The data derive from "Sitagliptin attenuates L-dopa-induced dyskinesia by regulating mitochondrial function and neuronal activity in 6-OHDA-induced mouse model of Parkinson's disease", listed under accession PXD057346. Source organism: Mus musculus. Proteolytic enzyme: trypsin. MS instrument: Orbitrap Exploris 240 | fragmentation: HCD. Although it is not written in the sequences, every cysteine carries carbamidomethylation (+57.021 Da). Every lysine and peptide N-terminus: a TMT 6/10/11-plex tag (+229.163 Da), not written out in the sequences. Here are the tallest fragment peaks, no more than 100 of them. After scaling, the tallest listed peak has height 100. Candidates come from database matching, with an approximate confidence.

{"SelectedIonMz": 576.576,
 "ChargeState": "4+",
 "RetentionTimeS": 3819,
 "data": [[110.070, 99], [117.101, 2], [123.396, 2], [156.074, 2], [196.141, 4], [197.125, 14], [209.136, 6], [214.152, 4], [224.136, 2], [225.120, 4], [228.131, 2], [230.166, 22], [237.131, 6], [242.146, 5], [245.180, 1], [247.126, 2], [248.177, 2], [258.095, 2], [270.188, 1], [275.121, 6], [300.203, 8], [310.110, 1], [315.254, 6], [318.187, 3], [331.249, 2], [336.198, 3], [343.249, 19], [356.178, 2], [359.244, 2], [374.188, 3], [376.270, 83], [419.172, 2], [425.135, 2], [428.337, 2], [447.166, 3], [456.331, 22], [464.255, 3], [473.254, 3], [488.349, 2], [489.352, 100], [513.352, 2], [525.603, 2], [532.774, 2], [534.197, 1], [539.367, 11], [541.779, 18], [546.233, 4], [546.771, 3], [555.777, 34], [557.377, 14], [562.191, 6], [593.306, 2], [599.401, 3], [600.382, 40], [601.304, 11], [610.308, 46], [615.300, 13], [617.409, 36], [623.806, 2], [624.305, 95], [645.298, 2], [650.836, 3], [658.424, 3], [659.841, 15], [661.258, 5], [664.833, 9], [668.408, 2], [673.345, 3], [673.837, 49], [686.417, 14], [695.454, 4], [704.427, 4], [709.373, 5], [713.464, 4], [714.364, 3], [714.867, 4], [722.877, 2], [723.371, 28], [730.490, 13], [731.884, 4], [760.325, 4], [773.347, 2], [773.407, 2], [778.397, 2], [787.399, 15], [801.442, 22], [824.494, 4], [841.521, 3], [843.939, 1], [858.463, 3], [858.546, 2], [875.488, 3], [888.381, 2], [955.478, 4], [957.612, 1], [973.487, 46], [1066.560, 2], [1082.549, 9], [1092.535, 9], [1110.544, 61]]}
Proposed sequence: IITEN[Deamidated]GDHHVVQLQLK (prob. 0.99)
PTMs: deamidation on N5
Formula: C97[13C]8H173N25[15N]2O30
Theoretical neutral mass: 2302.3051 Da
Share of listed intensity explained: 82%
Backbone bonds with an ion: 15 of 15
Source protein: Plexin-A4 (Plxna4, Q80UG2)
Residues whose order the peaks leave open: none
Assigned peaks: immonium H 110.07, int. HV-CO 209.14, int. QL-CO 214.15, int. VQ 228.13, whole tag 230.17, int. HV 237.13, int. QL 242.15, y2++ 245.18, int. HH-CO 247.13, int. HH 275.12, int. GDH 310.11, a1 315.25, int. HVV 336.20, b1 343.25, y1-NH3 359.24, int. HHV 374.19, y1 376.27, int. N[Deamidated]GDH 425.14, a2 428.34, int. GDHH 447.17, b2 456.33, int. HVVQ 464.26, int. HHVV 473.25, y2 489.35, b3-H2O 539.37, b8-H2O++ 546.77, b8++ 555.78, b3 557.38, y3-H2O 599.40, y3-NH3 600.38, b9-H2O++ 615.30, y3 617.41, b9++ 624.31, a4 658.42, b10-H2O++ 664.83, b4-H2O 668.41, b10++ 673.84, b4 686.42, y4-NH3 713.46, b11-H2O++ 714.36, b11-H2O++ 13C 714.87, b11++ 723.37, y4 730.49, b12-H2O++ 778.40, b12++ 787.40, b5 801.44, y5-NH3 841.52, b13++ 843.94, b6 858.46, y5 858.55, b7-H2O 955.48, y6 957.61, b7 973.49, a8 1082.55, b8-H2O 1092.54, b8 1110.54